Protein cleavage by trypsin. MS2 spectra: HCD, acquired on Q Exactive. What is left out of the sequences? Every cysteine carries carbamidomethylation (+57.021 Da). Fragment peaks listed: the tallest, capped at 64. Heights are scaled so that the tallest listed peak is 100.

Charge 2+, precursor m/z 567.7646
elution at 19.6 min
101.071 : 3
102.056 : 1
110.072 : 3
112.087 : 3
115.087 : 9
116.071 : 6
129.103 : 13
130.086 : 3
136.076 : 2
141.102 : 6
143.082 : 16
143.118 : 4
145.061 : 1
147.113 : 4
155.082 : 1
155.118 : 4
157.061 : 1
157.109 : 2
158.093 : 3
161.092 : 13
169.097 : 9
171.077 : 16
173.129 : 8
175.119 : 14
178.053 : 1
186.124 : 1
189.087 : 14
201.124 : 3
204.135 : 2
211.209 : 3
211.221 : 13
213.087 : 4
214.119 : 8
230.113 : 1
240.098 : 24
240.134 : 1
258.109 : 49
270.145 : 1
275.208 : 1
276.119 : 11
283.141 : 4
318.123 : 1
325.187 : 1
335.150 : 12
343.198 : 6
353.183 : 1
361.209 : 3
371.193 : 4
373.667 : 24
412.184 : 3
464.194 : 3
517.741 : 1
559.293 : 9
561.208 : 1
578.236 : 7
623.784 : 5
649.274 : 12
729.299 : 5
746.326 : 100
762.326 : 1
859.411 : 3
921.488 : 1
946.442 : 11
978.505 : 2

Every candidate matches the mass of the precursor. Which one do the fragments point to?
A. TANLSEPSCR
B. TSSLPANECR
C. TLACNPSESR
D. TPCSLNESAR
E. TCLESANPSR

TSSLPANECR, labeled B. Counting the matched b and y ions gives 2 for A, 11 for B, 1 for C, 1 for D and 1 for E.

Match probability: 99%
Annotated peaks: 746.326 is y6 | 258.109 is b3-18 | 373.667 is y6^2+ | 171.077 is b2-18 | 175.119 is y1 | 189.087 is b2 | 161.092 is a2 | 335.150 is y2 | 649.274 is y5 | 276.119 is b3 | 946.442 is y8 | 169.097 is int. PA | 173.129 is int. SL-28 | 578.236 is y4 | 141.102 is int. PA-28 | 729.299 is y6-17 | 371.193 is b4-18 | 283.141 is int. PAN | 859.411 is y7 | 158.093 is y1-17 | 412.184 is int. PANE | 112.087 is imm. R-17 | 464.194 is y3 | 201.124 is int. SL | 157.109 is y1-18 | 102.056 is imm. E | 318.123 is y2-17 | 561.208 is y4-17